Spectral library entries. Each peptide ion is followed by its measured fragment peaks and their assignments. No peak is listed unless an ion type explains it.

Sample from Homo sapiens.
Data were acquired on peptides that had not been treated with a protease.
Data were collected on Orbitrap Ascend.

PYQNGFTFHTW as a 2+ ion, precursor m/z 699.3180
110.071 (I=215) (H immonium)
120.081 (I=272) (F immonium)
136.076 (I=999) (Y immonium)
159.092 (I=168) (W immonium)
233.129 (I=781) (a2)
261.123 (I=282) (b2)
306.145 (I=213) (y2)
389.182 (I=279) (b3)
425.193 (I=195) (y3-H2O)
443.205 (I=118) (y3)
503.227 (I=149) (b4)
546.748 (I=70) (b9^2+)
560.249 (I=72) (b5)
590.272 (I=110) (y4)
597.273 (I=148) (b10^2+)
673.314 (I=83) (y5-H2O)
690.311 (I=208) (prec-H2O^2+)
895.412 (I=306) (y7)
1009.452 (I=331) (y8)
1092.487 (I=70) (b9)
1119.500 (I=136) (y9-H2O)
1120.486 (I=374) (y9-NH3)
1137.512 (I=114) (y9)
1300.578 (I=89) (y10)
1397.630 (I=523) (prec)
Match probability: 0.99

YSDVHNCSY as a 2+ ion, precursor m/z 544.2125
110.071 (I=113) (H immonium)
136.076 (I=999) (Y immonium)
182.081 (I=257) (y1)
223.108 (I=227) (a2)
251.103 (I=93) (b2)
269.114 (I=67) (y2)
439.196 (I=39) (int(SDVH))
602.257 (I=29) (b5)
623.225 (I=92) (y5)
722.295 (I=93) (y6)
819.316 (I=41) (b7)
820.302 (I=41) (y7-NH3)
837.319 (I=180) (y7)
888.332 (I=82) (b8-H2O)
906.341 (I=151) (b8)
924.353 (I=326) (y8)
Match probability: 0.99

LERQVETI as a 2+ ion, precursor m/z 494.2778
132.102 (I=242) (y1)
215.139 (I=148) (a2)
233.150 (I=342) (y2)
243.134 (I=178) (b2)
399.235 (I=61) (b3)
527.294 (I=63) (b4)
598.368 (I=300) (a5)
626.361 (I=242) (b5)
727.409 (I=284) (y6-H2O)
745.418 (I=77) (y6)
755.405 (I=823) (b6)
838.443 (I=366) (b7-H2O)
874.470 (I=150) (y7)
987.552 (I=999) (prec)
Match probability: 0.98

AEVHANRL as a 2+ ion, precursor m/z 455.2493
110.071 (I=256) (H immonium)
132.102 (I=76) (y1)
173.092 (I=293) (a2)
201.087 (I=341) (b2)
209.104 (I=49) (int(HA))
209.140 (I=190) (int(VH-CO))
237.134 (I=118) (int(VH))
305.675 (I=999) (y5^2+)
355.209 (I=425) (y6^2+)
389.700 (I=92) (b7^2+)
402.246 (I=149) (y3)
410.725 (I=98) (y7-H2O^2+)
419.731 (I=158) (y7^2+)
437.214 (I=149) (b4)
473.284 (I=694) (y4)
610.344 (I=763) (y5)
709.409 (I=360) (y6)
Match probability: 0.99

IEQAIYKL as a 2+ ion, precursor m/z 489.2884
132.102 (I=909) (y1)
136.076 (I=610) (Y immonium)
215.139 (I=999) (a2)
243.134 (I=719) (b2)
260.197 (I=510) (y2)
313.188 (I=193) (int(QAI))
371.192 (I=294) (b3)
423.259 (I=508) (y3)
442.230 (I=291) (b4)
607.382 (I=456) (y5)
735.442 (I=790) (y6)
846.469 (I=199) (b7)
864.486 (I=639) (y7)
Match probability: 0.99

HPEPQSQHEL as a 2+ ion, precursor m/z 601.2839
110.071 (I=226) (H immonium)
235.119 (I=187) (b2)
346.151 (I=120) (b3-H2O)
398.204 (I=86) (y3)
462.208 (I=83) (b8-H2O^2+)
786.348 (I=73) (b7-H2O)
804.358 (I=163) (b7)
838.405 (I=353) (y7)
913.424 (I=95) (a8)
941.420 (I=254) (b8)
949.430 (I=69) (y8-H2O)
967.439 (I=70) (y8)
1042.465 (I=77) (a9)
1052.456 (I=169) (b9-H2O)
1064.505 (I=337) (y9)
1070.464 (I=405) (b9)
1201.552 (I=999) (prec)
Match probability: 0.99